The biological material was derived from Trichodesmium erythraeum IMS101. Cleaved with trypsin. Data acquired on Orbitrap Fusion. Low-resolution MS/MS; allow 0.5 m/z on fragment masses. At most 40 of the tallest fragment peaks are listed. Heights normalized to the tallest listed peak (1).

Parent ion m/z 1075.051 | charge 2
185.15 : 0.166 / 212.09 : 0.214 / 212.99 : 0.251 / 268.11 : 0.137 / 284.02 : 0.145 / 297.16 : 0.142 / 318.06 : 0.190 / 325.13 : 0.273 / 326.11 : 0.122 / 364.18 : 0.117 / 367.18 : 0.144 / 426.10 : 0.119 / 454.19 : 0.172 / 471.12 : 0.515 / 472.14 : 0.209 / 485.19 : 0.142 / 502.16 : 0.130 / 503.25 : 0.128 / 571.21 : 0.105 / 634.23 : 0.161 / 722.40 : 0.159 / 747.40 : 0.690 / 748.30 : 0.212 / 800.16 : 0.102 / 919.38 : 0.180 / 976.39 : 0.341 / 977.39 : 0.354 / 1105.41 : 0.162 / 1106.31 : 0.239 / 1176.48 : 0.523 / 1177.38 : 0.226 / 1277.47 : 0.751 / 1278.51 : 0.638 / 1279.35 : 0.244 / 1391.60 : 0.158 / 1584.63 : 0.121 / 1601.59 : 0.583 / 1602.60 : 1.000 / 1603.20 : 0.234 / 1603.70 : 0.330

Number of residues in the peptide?
The peptide has 20 residues.

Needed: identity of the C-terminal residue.
R = arginine.

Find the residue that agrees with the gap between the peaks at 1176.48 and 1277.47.
Observed difference: 100.99. Matching residue: threonine (T). Residue mass: 101.05.

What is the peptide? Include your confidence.
VLATYPNITAEGGDLYPQAR - 99%

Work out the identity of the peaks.
185.15: a2+; 212.99: b2+; 284.02: b3+; 367.18: b4-H2O+; 454.19: y4-NH3+; 471.12: y4+; 472.14: y4+ 13C; 634.23: y5+; 747.40: y6+; 748.30: y6+ 13C; 919.38: y8+; 976.39: y9+; 1105.41: y10+; 1176.48: y11+; 1177.38: y11+ 13C; 1277.47: y12+; 1278.51: y12+ 13C; 1584.63: y15-NH3+; 1601.59: y15+

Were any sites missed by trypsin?
Missed sites: 0.

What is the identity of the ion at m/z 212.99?
Peak m/z 212.99 -> b2+: the first 2 residues (VL), charge 1+.